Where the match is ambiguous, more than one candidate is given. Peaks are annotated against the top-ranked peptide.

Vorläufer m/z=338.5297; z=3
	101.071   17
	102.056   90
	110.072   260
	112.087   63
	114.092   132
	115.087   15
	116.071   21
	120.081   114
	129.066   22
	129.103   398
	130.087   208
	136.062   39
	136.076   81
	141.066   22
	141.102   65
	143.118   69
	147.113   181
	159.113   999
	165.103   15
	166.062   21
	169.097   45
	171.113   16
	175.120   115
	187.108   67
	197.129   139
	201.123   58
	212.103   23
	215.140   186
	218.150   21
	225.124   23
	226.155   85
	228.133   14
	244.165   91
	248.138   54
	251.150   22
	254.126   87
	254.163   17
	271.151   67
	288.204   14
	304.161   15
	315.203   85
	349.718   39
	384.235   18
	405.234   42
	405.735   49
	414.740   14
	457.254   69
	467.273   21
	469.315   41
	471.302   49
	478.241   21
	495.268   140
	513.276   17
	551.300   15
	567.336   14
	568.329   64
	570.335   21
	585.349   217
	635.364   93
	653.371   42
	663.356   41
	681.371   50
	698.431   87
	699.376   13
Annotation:
mz,ion
147.113,y1 +K
218.150,y2 +A
315.203,y3 +P
471.302,y4 +R
585.349,y5 +N
698.431,y6 +L
349.718,y6^2
187.108,b2 +SV
699.376,b6
129.103,y1-H2O
130.087,y1-NH3
201.123,y2-NH3
405.234,y7-H2O^2
169.097,b2-H2O
681.371,b6-H2O
159.113,a2
228.133,internal-LN
254.163,internal-RP
271.151,internal-NR
384.235,internal-LNR
513.276,internal-ELNR
102.056,E immonium
112.087,R-NH3 immonium
Putative IDs:
1. SVELNRPAK [very high]
Modified residues: none; Molecular formula: C43H76N14O14; Precursor mass error: +0.7 ppm; Cleavages seen: 7 of 8; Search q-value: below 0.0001; Species: Neurospora crassa; Precursor neutral mass: 1012.567 Da

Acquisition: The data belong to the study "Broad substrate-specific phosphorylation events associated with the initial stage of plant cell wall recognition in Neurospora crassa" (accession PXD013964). Organism of origin: Neurospora crassa. The sample: strain: FGSC 2489; genotype: wild type; medium: Vogel's salts, pre-grown on 2% sucrose; treatment: D-galacturonic acid + L-rhamnose; dose: 1 mM each; time: 2 minute. Protease for the digest: trypsin. Instrument for these spectra: Q Exactive.